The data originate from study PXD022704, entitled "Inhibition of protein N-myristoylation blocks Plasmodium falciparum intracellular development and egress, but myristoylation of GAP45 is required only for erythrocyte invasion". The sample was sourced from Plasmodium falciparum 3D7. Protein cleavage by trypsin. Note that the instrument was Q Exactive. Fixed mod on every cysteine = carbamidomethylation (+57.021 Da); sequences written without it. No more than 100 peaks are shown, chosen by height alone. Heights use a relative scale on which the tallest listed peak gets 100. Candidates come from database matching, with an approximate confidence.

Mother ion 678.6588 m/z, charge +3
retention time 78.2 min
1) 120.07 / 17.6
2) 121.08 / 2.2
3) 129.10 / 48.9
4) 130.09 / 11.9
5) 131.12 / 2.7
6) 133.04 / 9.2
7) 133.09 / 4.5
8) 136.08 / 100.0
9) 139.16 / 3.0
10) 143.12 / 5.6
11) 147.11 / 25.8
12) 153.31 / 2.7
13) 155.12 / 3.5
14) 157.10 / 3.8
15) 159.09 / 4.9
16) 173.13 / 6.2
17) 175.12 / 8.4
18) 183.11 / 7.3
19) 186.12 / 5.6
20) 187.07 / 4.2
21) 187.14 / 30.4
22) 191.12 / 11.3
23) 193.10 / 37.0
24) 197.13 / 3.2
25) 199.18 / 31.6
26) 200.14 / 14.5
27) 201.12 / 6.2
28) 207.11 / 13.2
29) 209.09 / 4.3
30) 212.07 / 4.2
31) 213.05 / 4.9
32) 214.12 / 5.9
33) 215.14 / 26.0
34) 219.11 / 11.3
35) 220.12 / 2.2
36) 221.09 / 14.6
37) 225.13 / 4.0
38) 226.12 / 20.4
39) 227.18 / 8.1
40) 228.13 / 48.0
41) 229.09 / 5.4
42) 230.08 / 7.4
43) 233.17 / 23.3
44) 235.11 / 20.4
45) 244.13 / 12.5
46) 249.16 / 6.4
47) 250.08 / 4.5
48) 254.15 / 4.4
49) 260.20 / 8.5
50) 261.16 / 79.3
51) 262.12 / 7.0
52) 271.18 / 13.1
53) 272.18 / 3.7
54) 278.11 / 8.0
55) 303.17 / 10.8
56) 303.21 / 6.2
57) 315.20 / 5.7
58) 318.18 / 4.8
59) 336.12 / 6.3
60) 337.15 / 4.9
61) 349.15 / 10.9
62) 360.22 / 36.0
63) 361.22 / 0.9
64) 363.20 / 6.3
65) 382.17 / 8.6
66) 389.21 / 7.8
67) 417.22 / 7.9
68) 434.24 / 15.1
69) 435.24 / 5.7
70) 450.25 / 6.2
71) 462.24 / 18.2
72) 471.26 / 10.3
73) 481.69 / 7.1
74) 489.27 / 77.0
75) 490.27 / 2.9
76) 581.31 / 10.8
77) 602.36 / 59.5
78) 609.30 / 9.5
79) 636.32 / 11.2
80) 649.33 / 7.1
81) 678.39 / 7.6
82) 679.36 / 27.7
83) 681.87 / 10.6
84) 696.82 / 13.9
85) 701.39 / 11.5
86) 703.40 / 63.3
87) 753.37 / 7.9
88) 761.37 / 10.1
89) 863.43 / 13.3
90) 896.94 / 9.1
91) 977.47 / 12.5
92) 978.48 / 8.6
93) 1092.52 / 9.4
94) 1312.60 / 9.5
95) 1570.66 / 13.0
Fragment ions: 136.08 Imm-Y; 261.16 y_2; 489.27 y_4; 703.40 y_6; 602.36 y_5; 129.10 y_1-H2O; 228.13 b_3; 193.10 internal GY-CO; 360.22 y_3; 187.14 internal TI-CO; 215.14 internal TI; 147.11 y_1; 235.11 internal YA; 462.24 b_5; 434.24 a_5; 221.09 internal GY; 200.14 a_3; 863.43 y_7; 207.11 internal YA-CO; 977.47 y_8; 244.13 y_2-NH3; 130.09 y_1-NH3; 219.11 internal AF; 191.12 internal AF-CO; 581.31 a_6; 471.26 y_4-H2O; 1312.60 y_11; 609.30 b_6; 133.04 Imm-C(cam); 382.17 internal YAF; 230.08 internal DN; 336.12 internal GYD; 214.12 internal VN; 186.12 internal VN-CO; 318.18 internal FLG; 197.13 internal TI-H2O; 490.27 y_4 13C; 220.12 internal AF 13C
Leading candidate: GGIYAFLGYDNCTIEVNK, probability 0.99
Modifications: only the fixed ones
Precursor mass error: -0.9 ppm
Cleavages seen: 12 of 17
From protein: Merozoite surface protein P92 (PF92, Q8ID66)
Location: 55-72
Species: Plasmodium falciparum
Neutral mass: 2032.955 Da